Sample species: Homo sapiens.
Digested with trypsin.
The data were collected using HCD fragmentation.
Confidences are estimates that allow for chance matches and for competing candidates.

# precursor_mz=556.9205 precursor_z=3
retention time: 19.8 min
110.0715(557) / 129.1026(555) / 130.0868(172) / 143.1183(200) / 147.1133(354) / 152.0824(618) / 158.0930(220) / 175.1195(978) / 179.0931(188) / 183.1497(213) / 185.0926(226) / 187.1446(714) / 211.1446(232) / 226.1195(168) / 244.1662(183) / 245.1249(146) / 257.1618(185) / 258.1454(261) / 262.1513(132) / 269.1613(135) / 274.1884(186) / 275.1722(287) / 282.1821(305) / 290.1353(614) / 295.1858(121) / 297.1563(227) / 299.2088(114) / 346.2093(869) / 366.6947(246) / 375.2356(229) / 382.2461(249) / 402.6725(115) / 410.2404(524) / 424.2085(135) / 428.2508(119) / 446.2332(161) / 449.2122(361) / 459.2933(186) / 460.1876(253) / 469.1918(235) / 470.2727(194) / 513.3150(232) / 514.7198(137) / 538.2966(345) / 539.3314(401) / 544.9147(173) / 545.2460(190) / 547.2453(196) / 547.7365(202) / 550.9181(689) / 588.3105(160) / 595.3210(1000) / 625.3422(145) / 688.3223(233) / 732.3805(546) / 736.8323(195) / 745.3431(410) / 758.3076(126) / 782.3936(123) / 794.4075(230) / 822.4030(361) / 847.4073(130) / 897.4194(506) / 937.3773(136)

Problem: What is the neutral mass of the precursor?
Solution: 1667.740 Da, i.e. (m/z − 1.00728) × 3.

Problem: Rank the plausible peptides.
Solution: (+42.01)-HNERQDDHGYISR
Reliability: 0.99

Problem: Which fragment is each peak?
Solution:
| m/z | ion |
|---|---|
| 110.0715 | imm(H) |
| 152.0824 | a1+ |
| 158.0930 | y1-NH3+ |
| 175.1195 | y1+ |
| 245.1249 | y2-NH3+ |
| 262.1513 | y2+ |
| 290.1353 | b4++ |
| 366.6947 | y6++ |
| 375.2356 | y3+ |
| 402.6725 | b6-H2O++ |
| 424.2085 | y7++ |
| 460.1876 | b7-H2O++ |
| 469.1918 | b7++ |
| 538.2966 | y4+ |
| 550.9181 | precursor-H2O+++ |
| 595.3210 | y5+ |
| 688.3223 | y11++ |
| 732.3805 | y6+ |
| 736.8323 | y12-NH3++ |
| 745.3431 | y12++ |
| 847.4073 | y7+ |
| 937.3773 | b7+ |